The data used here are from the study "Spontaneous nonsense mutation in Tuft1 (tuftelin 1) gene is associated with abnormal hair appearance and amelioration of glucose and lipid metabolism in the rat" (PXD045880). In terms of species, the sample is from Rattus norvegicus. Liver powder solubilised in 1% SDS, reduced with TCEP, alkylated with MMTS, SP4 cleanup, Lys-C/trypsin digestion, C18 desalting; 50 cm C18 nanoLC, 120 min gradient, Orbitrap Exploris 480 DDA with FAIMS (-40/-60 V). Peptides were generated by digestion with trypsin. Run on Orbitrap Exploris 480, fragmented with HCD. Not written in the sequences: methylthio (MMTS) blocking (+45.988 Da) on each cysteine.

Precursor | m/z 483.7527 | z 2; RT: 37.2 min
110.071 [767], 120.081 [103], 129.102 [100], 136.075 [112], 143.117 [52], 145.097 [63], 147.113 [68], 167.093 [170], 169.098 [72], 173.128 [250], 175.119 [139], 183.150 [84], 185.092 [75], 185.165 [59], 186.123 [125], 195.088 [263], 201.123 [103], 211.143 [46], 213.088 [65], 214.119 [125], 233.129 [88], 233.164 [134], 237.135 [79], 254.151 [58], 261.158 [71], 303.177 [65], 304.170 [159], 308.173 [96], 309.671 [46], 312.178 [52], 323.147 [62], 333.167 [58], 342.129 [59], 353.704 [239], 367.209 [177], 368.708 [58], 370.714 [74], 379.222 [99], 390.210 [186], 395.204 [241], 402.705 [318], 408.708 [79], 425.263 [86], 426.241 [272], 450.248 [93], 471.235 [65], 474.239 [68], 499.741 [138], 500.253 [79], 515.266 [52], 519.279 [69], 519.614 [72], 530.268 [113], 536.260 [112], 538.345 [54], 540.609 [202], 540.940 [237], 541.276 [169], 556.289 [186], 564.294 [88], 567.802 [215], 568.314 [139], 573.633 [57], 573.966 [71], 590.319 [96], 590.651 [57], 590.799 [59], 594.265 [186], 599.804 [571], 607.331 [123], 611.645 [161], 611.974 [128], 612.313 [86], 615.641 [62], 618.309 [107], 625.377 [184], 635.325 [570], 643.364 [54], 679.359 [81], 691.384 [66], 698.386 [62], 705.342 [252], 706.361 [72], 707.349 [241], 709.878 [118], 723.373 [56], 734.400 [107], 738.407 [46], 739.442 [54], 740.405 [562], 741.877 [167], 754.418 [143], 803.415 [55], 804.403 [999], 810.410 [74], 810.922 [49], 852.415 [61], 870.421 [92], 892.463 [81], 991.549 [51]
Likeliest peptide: DPESILHR (high)
Molecular formula: C41H67N13O14
Explained intensity: 14%
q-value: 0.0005
Protein: Conserved oligomeric Golgi complex subunit 6 (Cog6, Q68FP9)
Location: 640-647
Annotated peaks: y1+ +R = 175.12, y2+ +H = 312.18, y3+ +L = 425.26, y4+ +I = 538.35, y5+ +S = 625.38, y6+ +E = 754.42, y7++ +P = 426.24, b2+ +DP = 213.09, b3+ +E = 342.13, y6-H2O++ = 368.71, a2+ = 185.09, H immonium = 110.07